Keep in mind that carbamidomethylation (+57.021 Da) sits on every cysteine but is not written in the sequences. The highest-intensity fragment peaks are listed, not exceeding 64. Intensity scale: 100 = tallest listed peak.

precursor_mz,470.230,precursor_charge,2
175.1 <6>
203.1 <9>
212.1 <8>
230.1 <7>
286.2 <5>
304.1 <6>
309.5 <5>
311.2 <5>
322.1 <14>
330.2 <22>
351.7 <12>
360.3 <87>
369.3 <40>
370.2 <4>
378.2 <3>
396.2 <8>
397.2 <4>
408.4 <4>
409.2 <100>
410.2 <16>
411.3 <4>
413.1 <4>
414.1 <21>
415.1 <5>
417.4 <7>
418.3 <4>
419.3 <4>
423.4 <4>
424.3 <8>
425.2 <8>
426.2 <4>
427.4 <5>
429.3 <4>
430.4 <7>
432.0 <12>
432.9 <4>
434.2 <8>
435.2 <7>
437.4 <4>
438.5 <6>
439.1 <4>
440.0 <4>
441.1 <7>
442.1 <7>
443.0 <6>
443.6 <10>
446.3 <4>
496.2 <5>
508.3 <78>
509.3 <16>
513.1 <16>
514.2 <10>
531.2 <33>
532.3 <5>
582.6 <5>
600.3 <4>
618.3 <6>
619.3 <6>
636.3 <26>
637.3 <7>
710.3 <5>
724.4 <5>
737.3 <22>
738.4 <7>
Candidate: SDTQVSFR (confidence 0.99)
Modified residues: none
Chemical formula: C39H62N12O15
Calculated mass: 938.4458 Da
Protein's organism: Trypanosoma cruzi
Observed mass: 938.445 Da
Order taken from the database: S1-D2, F7-R8
Identified fragments: 203.1: b2, 286.2: b3-H2O, 304.1: b3, 322.1: y2, 360.3: y6-H2O++, 369.3: y6++, 409.2: y3, 410.2: y3 M+1, 414.1: b4-H2O, 508.3: y4, 509.3: y4 M+1, 513.1: b5-H2O, 531.2: b5, 532.3: b5 M+1, 600.3: b6-H2O, 636.3: y5, 637.3: y5 M+1, 737.3: y6, 738.4: y6 M+1

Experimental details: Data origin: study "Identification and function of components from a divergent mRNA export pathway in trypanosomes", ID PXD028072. The analysed material came from Trypanosoma cruzi Dm28c. Affinity-purified proteins were run into 4–12% NuPAGE gel, silver-stained, excised and digested in-gel with trypsin; peptides were analysed by nano LC-MS/MS on C18 with an Orbitrap (data-dependent CID). Sample details: strain: Dm28c; genotype: wild type. Proteins were subjected to digestion with trypsin. Source instrument: LTQ Orbitrap XL ETD. Fragment m/z values are accurate only to about 0.5.